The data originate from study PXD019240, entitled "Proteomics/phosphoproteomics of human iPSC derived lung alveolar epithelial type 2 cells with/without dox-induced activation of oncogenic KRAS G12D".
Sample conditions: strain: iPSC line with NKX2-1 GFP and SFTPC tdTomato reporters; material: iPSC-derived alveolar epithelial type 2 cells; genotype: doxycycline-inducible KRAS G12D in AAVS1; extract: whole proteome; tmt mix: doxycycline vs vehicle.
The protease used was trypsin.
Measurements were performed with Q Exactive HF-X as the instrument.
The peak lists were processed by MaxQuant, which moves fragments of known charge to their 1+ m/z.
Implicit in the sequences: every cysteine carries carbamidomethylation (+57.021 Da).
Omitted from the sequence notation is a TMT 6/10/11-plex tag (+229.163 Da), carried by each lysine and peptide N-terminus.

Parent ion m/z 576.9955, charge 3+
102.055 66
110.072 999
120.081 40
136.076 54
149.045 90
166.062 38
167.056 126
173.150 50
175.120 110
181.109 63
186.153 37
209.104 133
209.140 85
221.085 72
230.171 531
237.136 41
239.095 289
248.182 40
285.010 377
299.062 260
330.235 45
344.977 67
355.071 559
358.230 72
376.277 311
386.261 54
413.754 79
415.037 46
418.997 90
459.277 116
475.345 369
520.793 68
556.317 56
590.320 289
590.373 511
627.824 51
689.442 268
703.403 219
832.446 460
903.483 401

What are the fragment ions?
y1 +K at 376.277; y2 +V at 475.345; y3 +D at 590.373; y4 +V at 689.442; y5^2+ +H at 413.754; b1 +Q at 358.230; b2 +T at 459.277; b3 +M at 590.320; b4 +I at 703.403; b5 +E at 832.446; b6 +A at 903.483; b9^2+ +HVD at 627.824; a1 at 330.235; internal AH-28 at 181.109; internal AH at 209.104; internal HV-28 at 209.140; internal HV at 237.136; imm. E at 102.055; imm. H at 110.072; intact tag at 230.171

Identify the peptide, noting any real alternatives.
QTMIEAHVDVK - 0.99

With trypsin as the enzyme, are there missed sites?
The peptide contains none.

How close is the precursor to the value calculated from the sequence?
A theoretical m/z of 576.9955 puts the error at 0.0 ppm.

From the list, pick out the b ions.
b1, b2, b3, b4, b5, b6 and b9.

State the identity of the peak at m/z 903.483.
m/z 903.483 is labelled b6, which refers to the first 6 residues (QTMIEA), charge 1+.